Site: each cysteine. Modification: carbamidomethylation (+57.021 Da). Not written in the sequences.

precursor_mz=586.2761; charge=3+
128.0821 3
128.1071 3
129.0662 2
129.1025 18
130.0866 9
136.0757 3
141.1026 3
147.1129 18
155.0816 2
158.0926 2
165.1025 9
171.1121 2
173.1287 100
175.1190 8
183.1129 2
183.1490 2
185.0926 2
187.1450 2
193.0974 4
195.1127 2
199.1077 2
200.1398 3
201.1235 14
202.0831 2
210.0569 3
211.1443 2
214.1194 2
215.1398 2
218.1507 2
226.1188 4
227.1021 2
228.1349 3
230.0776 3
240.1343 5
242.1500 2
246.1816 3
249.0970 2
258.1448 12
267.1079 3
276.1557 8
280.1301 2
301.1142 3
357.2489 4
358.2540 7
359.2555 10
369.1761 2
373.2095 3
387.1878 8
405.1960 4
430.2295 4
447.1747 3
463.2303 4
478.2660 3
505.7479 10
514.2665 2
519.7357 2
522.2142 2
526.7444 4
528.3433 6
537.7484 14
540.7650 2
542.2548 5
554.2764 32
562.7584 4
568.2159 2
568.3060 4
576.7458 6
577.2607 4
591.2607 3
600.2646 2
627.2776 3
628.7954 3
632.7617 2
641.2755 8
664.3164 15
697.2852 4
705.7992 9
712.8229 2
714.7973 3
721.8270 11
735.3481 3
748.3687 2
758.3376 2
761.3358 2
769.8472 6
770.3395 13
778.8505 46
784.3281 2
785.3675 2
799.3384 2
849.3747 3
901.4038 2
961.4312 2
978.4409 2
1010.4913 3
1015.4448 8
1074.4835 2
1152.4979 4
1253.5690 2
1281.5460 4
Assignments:
| m/z | ion |
|---|---|
| 147.1129 | y1 +K |
| 276.1557 | y2 +E |
| 405.1960 | y3 +E |
| 542.2548 | y4 +H |
| 758.3376 | y6 +SE |
| 514.2665 | y8(2+) +RL |
| 628.7954 | y10(2+) +ND |
| 664.3164 | y11(2+) +A |
| 721.8270 | y12(2+) +D |
| 778.8505 | y13(2+) +N |
| 201.1235 | b2 +SL |
| 129.1025 | y1-H2O |
| 130.0866 | y1-NH3 |
| 258.1448 | y2-H2O |
| 387.1878 | y3-H2O |
| 1010.4913 | y8-NH3 |
| 505.7479 | y8-NH3(2+) |
| 712.8229 | y12-H2O(2+) |
| 769.8472 | y13-H2O(2+) |
| 770.3395 | y13-NH3(2+) |
| 183.1129 | b2-H2O |
| 173.1287 | a2 |
| 200.1398 | internal LN-CO |
| 202.0831 | internal ND-CO |
| 228.1349 | internal LN |
| 230.0776 | internal ND |
| 249.0970 | internal EH-H2O |
| 267.1079 | internal EH |
| 301.1142 | internal NDA |
ID: SLNDANDRLSEHEEK
Confidence in the match: 99%
Mods: none | Chemical formula: C70H113N23O30 | Monoisotopic mass: 1755.8024 Da | Mass error: +2.3 ppm | Explained intensity: 55% | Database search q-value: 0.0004 | Protein match: Myosin-1 (myo-1, P02567) | Protein's organism: Caenorhabditis elegans

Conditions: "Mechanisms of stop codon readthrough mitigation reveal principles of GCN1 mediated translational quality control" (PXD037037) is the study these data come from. The study covers Caenorhabditis elegans and Homo sapiens. Protease used: trypsin. Fragmentation: HCD; instrument: Q Exactive HF.